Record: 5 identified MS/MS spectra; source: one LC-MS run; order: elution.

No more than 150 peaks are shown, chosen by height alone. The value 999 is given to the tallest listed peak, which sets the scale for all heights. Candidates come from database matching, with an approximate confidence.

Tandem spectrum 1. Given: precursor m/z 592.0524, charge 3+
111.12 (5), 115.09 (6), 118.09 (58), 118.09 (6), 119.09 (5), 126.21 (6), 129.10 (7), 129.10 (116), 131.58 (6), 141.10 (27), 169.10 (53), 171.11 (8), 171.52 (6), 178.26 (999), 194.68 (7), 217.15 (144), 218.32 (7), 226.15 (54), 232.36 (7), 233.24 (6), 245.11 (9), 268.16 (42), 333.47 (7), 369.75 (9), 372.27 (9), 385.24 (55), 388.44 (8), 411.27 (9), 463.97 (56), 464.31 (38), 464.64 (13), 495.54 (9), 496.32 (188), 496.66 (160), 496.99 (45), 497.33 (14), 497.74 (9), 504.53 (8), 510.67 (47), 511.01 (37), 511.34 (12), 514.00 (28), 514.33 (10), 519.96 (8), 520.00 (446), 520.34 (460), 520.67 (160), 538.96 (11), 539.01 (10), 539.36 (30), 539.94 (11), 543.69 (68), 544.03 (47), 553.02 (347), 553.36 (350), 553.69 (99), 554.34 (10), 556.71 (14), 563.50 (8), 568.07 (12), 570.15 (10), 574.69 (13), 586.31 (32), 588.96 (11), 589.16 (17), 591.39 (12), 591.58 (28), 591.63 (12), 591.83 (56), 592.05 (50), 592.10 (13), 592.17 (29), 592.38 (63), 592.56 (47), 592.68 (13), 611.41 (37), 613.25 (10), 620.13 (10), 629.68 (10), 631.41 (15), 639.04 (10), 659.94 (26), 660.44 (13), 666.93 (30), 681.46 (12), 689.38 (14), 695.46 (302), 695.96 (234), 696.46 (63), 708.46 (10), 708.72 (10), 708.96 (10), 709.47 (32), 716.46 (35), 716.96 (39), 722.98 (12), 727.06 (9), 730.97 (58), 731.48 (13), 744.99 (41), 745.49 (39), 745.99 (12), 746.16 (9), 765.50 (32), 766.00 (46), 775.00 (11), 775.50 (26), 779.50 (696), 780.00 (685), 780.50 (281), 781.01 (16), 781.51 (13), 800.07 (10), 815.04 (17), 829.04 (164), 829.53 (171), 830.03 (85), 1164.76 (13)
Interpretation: PKGKKAKGKKVAPAPAVV - 90%
Explained peaks: y1 = 118.09, y1 13C = 119.09, y2 = 217.15, b2 = 226.15, int(VAP) = 268.16, b7(2+) = 369.75, y4 = 385.24, b4 = 411.27, b5 = 539.36, precursor(3+) = 592.05, b12(2+) = 611.41, b13(2+) = 659.94, b13(2+) 13C = 660.44, b14(2+) = 695.46, b14(2+) 13C = 695.96, b14(2+) 13C2 = 696.46, y16(2+) = 775.00, b16(2+) = 779.50, b16(2+) 13C = 780.00, b16(2+) 13C2 = 780.50, b16(2+) 13C3 = 781.01, b17(2+) = 829.04, b17(2+) 13C = 829.53, b17(2+) 13C2 = 830.03, y12 = 1164.76

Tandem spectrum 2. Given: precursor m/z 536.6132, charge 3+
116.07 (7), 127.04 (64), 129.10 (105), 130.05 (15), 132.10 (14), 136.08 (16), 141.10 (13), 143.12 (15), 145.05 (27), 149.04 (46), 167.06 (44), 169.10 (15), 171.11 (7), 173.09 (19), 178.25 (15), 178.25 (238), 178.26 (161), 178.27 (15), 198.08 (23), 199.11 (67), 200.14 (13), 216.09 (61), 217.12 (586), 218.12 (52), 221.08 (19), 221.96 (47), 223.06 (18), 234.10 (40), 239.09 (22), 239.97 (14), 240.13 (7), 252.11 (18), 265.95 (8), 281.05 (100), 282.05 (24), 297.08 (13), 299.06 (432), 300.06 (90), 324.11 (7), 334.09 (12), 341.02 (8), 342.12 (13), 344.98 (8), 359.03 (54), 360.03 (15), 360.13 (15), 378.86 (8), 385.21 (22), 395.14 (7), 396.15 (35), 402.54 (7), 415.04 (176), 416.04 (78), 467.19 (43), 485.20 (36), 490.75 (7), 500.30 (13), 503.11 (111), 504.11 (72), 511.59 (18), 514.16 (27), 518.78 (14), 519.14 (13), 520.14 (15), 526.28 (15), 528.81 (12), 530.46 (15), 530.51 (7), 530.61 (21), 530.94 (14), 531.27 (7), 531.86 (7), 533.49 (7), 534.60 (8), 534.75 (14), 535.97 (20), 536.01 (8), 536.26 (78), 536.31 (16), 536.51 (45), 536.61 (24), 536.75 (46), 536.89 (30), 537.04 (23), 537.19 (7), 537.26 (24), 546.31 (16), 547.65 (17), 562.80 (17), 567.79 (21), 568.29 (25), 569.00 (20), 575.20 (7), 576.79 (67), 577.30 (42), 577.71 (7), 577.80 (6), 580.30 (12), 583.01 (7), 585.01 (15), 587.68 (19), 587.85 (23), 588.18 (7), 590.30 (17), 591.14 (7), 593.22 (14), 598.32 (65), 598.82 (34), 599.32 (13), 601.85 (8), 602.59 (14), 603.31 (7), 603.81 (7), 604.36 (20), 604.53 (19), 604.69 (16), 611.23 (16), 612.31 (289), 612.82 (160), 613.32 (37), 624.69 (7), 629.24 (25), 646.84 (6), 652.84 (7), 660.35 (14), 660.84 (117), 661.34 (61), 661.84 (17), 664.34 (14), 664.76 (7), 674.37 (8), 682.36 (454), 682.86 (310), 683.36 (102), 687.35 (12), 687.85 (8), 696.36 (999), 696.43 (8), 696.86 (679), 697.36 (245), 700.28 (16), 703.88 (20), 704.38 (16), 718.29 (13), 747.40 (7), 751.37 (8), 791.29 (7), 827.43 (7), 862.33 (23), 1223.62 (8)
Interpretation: GGGERRGAPAAATAPAPT - 90%
Explained peaks: int(AP-28) = 141.10, int(AP) = 169.10, int(AT) = 173.09, y2-18 = 199.11, y2 = 217.12, y2 13C = 218.12, int(APA) = 240.13, y4 = 385.21, b11(2+) = 490.75, b12(2+) = 526.28, precursor-18(3+) = 530.61, precursor-18(3+) 13C = 530.94, precursor-18(3+) 13C2 = 531.27, precursor(3+) = 536.61, b13-18(2+) = 567.79, b13-18(2+) 13C = 568.29, b13(2+) = 576.79, b13(2+) 13C = 577.30, b13(2+) 13C2 = 577.80, b14-18(2+) = 603.31, b14-18(2+) 13C = 603.81, b14(2+) = 612.31, b14(2+) 13C = 612.82, b14(2+) 13C2 = 613.32, b15(2+) = 660.84, b15(2+) 13C = 661.34, b15(2+) 13C2 = 661.84, b16-18(2+) = 687.35, b16-18(2+) 13C = 687.85, b16(2+) = 696.36, b16(2+) 13C = 696.86, b16(2+) 13C2 = 697.36, y16(2+) = 747.40, b14 = 1223.62

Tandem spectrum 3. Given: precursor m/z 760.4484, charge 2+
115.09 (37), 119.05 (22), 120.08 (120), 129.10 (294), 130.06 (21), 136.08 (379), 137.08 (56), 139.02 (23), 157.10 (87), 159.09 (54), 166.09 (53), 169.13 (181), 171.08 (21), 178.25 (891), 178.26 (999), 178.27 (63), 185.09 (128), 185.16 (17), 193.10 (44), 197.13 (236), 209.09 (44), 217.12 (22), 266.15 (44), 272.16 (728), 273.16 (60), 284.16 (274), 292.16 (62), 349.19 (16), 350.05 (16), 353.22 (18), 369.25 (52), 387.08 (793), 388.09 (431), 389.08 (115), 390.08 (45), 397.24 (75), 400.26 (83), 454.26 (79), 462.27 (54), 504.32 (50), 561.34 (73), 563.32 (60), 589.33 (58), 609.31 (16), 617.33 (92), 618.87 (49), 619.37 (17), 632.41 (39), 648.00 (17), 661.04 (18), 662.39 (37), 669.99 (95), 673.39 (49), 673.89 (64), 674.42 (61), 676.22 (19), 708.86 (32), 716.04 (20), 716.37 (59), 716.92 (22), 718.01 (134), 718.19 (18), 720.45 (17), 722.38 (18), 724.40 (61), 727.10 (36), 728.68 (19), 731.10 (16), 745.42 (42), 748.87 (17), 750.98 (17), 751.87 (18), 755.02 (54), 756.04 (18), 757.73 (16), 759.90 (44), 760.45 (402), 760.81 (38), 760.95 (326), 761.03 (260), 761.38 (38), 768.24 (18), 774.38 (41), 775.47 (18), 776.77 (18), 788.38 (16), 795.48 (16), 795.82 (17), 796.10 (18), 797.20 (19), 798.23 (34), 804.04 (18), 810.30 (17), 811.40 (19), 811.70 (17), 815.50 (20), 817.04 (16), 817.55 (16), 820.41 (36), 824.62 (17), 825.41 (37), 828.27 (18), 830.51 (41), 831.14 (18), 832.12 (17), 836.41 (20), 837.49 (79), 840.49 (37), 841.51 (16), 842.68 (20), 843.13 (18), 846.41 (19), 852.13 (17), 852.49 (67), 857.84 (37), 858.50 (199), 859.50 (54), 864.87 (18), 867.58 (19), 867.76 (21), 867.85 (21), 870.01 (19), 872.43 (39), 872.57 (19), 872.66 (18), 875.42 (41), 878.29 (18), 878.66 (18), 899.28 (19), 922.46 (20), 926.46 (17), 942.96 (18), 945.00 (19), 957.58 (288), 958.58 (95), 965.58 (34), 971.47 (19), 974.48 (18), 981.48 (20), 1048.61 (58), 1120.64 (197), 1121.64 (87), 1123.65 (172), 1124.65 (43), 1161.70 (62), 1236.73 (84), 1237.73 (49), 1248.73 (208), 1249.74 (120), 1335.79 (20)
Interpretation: SPVLGYKIVYKPVG - 99%
Explained peaks: Y immonium = 136.08, Y immonium 13C = 137.08, a2 = 157.10, b2 = 185.09, b3-18 = 266.15, y3 = 272.16, y3 13C = 273.16, b3 = 284.16, int(GYK) = 349.19, a4 = 369.25, b4 = 397.24, y4 = 400.26, b5 = 454.26, int(LGYK) = 462.27, int(YKIV) = 504.32, y5 = 563.32, a6 = 589.33, b6 = 617.33, y11(2+) = 618.87, y11(2+) 13C = 619.37, y6 = 662.39, b12(2+) = 673.39, b12(2+) 13C = 673.89, y13(2+) = 716.92, b7 = 745.42, precursor(2+) = 760.45, y7 = 775.47, a8 = 830.51, b8-18 = 840.49, b8 = 858.50, b8 13C = 859.50, b9 = 957.58, b9 13C = 958.58, b10 = 1120.64, b10 13C = 1121.64, y10 = 1123.65, y10 13C = 1124.65, y11 = 1236.73, y11 13C = 1237.73, b11 = 1248.73, b11 13C = 1249.74, y12 = 1335.79

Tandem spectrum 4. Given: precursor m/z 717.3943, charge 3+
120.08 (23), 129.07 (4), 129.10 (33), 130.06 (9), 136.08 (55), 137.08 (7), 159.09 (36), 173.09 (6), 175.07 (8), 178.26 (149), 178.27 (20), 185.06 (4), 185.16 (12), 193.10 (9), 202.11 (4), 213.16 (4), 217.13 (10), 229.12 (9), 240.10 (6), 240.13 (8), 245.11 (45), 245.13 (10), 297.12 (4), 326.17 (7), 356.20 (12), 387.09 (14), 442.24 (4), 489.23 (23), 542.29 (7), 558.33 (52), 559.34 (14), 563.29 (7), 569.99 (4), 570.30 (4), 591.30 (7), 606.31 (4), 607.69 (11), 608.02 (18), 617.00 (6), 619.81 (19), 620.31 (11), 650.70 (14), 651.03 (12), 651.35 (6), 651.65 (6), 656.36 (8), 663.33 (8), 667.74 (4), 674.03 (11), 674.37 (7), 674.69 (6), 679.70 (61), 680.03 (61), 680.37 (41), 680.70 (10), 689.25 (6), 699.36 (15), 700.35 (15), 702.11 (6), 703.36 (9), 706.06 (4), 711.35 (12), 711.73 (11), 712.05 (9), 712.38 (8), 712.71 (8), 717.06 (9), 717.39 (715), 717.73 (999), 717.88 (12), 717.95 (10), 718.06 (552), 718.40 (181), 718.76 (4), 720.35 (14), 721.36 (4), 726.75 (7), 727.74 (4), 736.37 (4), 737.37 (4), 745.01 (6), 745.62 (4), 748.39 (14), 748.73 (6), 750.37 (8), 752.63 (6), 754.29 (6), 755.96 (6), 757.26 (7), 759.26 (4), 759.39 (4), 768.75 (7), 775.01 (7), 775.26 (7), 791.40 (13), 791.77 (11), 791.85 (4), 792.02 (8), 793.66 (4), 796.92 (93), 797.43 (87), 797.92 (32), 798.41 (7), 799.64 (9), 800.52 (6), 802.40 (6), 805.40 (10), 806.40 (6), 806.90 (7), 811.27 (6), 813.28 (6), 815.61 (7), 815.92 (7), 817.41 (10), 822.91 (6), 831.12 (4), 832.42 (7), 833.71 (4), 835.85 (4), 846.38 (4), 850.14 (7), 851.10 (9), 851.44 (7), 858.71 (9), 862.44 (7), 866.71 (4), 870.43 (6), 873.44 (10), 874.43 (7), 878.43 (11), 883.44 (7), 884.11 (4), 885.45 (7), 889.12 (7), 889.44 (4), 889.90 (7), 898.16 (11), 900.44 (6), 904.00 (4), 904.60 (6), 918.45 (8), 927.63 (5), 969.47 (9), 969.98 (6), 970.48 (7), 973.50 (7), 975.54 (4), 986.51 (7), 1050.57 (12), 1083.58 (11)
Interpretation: AEELRQRLAPLAEDVRGNL - 90%
Explained peaks: a2 = 173.09, y2-17 = 229.12, b7(2+) = 442.24, y10(2+) = 542.29, y5 = 558.33, y5 13C = 559.34, y17(3+) = 650.70, y17(3+) 13C = 651.03, precursor(3+) = 717.39, precursor(3+) 13C = 717.73, precursor(3+) 13C2 = 718.06, precursor(3+) 13C3 = 718.40, b14(2+) = 796.92, b14(2+) 13C = 797.43, b14(2+) 13C2 = 797.92, y7 = 802.40, y8 = 873.44, y17(2+) = 975.54, y9 = 986.51, b9-17 = 1050.57, y10 = 1083.58

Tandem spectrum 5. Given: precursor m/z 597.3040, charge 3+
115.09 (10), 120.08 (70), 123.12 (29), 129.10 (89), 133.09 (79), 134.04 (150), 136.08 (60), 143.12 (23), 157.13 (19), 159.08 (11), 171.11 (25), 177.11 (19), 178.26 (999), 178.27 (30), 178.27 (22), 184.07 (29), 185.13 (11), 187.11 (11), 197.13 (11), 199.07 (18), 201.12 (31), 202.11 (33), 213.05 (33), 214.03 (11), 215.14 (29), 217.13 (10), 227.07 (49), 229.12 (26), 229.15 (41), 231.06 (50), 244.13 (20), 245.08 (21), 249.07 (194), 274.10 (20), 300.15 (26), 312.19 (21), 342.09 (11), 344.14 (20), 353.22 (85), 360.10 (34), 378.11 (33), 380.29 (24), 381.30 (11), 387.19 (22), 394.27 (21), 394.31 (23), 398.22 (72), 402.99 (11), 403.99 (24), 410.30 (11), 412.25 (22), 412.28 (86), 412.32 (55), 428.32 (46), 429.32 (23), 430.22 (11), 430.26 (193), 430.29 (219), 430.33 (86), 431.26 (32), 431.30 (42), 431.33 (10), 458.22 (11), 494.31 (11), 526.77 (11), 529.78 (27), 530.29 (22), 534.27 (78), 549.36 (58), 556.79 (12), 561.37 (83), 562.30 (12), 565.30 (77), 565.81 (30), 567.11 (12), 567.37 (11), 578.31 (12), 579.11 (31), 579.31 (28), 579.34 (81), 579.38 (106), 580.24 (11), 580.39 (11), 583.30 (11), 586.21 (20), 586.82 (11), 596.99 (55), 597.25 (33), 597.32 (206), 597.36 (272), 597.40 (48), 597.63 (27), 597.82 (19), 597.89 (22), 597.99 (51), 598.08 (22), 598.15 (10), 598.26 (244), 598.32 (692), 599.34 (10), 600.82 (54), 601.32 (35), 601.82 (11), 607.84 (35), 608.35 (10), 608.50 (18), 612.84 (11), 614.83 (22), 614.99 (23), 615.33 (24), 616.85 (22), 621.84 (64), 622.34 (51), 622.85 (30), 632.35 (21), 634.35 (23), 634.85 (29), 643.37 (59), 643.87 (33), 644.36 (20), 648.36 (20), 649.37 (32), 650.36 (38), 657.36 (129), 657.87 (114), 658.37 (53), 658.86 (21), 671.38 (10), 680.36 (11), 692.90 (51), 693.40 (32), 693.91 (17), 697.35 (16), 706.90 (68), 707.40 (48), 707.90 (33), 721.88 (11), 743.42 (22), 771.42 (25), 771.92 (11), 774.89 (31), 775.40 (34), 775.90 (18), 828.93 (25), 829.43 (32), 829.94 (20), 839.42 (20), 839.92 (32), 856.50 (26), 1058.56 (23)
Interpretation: VPRDFKLSDALAVEDD - 99%
Explained peaks: F immonium = 120.08, y1 = 134.04, b2 = 197.13, y2-18 = 231.06, y2 = 249.07, int(SDA) = 274.10, int(DAL) = 300.15, int(VED) = 344.14, y3-18 = 360.10, y3 = 378.11, int(LSDA) = 387.19, b9(2+) = 529.78, b9(2+) 13C = 530.29, b10-17(2+) = 556.79, b10(2+) = 565.30, b10(2+) 13C = 565.81, b11-18(2+) = 612.84, b11(2+) = 621.84, b11(2+) 13C = 622.34, b11(2+) 13C2 = 622.85, b12-18(2+) = 648.36, b12(2+) = 657.36, b12(2+) 13C = 657.87, b12(2+) 13C2 = 658.37, b13(2+) = 706.90, b13(2+) 13C = 707.40, b13(2+) 13C2 = 707.90, b6 = 743.42, b14(2+) = 771.42, b14(2+) 13C = 771.92, b15(2+) = 828.93, b15(2+) 13C = 829.43, b15(2+) 13C2 = 829.94, b7 = 856.50, b9 = 1058.56

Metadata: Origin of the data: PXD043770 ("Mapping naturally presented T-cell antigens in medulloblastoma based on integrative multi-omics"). The sample was prepared from Homo sapiens. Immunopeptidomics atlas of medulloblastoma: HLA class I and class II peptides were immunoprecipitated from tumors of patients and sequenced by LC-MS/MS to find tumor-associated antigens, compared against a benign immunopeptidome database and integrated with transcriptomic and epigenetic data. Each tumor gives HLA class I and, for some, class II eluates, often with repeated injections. Data were acquired on peptides that had not been treated with a protease. The spectra come from Orbitrap Fusion Lumos, and fragmentation was by HCD.